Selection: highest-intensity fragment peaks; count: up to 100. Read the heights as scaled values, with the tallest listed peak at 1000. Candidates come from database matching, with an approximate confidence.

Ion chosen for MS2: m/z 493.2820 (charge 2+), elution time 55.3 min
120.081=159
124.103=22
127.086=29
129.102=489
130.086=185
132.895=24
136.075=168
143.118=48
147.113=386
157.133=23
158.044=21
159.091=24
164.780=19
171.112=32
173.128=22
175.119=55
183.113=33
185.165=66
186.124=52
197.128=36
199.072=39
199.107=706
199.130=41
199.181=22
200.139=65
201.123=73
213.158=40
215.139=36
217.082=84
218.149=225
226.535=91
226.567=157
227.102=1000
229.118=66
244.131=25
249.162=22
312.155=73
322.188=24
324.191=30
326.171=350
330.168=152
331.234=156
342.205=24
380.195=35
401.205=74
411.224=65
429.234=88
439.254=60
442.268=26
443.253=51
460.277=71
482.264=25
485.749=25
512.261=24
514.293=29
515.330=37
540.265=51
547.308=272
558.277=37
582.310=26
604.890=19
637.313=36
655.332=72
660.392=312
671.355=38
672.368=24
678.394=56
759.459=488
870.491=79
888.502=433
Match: PEVISELAK
Match probability: 0.99
Also possible: none in contention
Modified residues: none | Error: +0.3 ppm | Bonds covered: 8 of 8 | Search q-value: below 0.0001 | Taxon: Fervidobacterium pennivorans | Measured neutral mass: 984.549 Da | Order taken from the database: none
Labelled peaks: 129.102 = y1-H2O+, 130.086 = y1-NH3+, 147.113 = y1+, 185.165 = int(VI-CO), 199.072 = int(SE-H2O), 199.107 = a2+, 200.139 = y2-H2O+, 201.123 = y2-NH3+, 213.158 = int(VI), 217.082 = int(SE), 218.149 = y2+, 227.102 = b2+, 229.118 = int(EV), 312.155 = int(ISE-H2O), 322.188 = y6-NH3++, 326.171 = b3+, 330.168 = int(ISE), 331.234 = y3+, 401.205 = int(SELA), 429.234 = int(EVIS), 439.254 = b4+, 442.268 = y4-H2O+, 443.253 = y4-NH3+, 460.277 = y4+, 547.308 = y5+, 637.313 = b6-H2O+, 655.332 = b6+, 660.392 = y6+, 759.459 = y7+, 870.491 = y8-H2O+, 888.502 = y8+

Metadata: Sample origin: Fervidobacterium pennivorans DSM 9078. Recorded for this sample: strain: DSM 9078; genome: CP003260. Digestion protease: trypsin. Note that the instrument was Orbitrap Exploris 480.